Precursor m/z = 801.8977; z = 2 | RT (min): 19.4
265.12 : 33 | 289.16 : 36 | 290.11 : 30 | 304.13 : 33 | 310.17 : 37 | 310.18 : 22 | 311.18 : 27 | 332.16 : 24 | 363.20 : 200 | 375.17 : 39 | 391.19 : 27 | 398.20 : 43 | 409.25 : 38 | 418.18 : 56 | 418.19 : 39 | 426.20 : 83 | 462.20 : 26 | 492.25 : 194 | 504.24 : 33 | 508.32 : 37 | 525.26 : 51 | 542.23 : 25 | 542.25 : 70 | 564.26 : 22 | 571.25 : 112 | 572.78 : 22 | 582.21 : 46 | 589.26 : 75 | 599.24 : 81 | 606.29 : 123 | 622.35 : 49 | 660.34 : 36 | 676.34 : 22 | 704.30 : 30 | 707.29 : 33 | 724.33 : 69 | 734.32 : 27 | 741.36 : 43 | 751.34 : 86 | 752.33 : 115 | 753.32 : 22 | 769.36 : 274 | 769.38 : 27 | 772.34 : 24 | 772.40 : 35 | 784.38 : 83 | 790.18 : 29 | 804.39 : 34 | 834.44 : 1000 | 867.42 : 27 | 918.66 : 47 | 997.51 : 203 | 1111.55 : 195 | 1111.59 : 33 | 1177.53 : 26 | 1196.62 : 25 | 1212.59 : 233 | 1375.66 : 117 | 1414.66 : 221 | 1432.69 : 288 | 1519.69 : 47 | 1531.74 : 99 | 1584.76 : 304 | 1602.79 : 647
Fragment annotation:
y2: 310.18
y3: 409.25
y4: 508.32
y5: 622.35
y7: 834.44
y8: 997.51
y9: 1111.55
y10: 1212.59
y11: 1375.66
y12: 1432.69
y13: 1531.74
b4: 391.19
b5: 492.25
b6: 606.29
b7: 769.36
y12-H2O: 1414.66
b6-NH3: 589.26
b7-H2O: 751.34
b7-NH3: 752.33
b11-NH3: 1177.53
a4: 363.20
a7: 741.36
prec: 1602.79
int YT: 265.12
int NYP: 375.17
int PDNV: 426.20
int YTNY: 542.23
Top hit: AVGYTNYPDNVVYK (prob. 99%)
Chemical formula: C74H107N17O23

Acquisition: Peptides were produced with trypsin as the protease. Spectrometer: timsTOF Pro.